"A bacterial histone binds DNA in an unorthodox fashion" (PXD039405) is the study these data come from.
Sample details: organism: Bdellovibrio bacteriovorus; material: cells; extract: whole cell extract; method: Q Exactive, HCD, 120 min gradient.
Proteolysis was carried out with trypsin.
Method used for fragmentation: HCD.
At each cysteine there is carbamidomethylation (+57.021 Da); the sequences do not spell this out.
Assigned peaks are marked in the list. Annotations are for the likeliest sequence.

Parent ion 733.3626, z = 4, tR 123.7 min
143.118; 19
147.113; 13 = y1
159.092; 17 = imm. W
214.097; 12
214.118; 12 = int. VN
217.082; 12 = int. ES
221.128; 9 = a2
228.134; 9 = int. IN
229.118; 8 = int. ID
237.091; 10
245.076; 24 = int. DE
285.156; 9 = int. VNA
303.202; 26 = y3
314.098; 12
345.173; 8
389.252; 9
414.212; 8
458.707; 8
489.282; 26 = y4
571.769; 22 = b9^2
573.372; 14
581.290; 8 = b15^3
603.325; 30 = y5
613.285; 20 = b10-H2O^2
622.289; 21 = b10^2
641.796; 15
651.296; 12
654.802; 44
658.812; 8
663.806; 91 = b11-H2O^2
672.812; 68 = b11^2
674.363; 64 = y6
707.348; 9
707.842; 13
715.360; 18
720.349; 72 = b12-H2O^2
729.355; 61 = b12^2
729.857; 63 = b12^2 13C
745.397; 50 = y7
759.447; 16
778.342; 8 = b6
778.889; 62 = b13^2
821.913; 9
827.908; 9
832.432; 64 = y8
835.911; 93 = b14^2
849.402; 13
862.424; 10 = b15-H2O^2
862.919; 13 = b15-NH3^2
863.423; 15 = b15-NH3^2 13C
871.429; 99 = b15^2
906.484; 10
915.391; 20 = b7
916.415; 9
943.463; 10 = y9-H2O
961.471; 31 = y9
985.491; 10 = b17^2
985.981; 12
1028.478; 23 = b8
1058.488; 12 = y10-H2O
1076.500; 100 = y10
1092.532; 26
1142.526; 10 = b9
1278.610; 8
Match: TFEERDHINTTIVNAIDESAANWGVK
Conf.: confident, 99%
Modifications: none
Precursor error: +0.2 ppm
Explained intensity: 80%
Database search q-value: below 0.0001
Protein: Putative membrane protein with protease subunit (Bd2675, Q6MJU3)
Precursor neutral mass: 2929.421 Da
Residues whose order the peaks leave open: T1-D6, G24-V25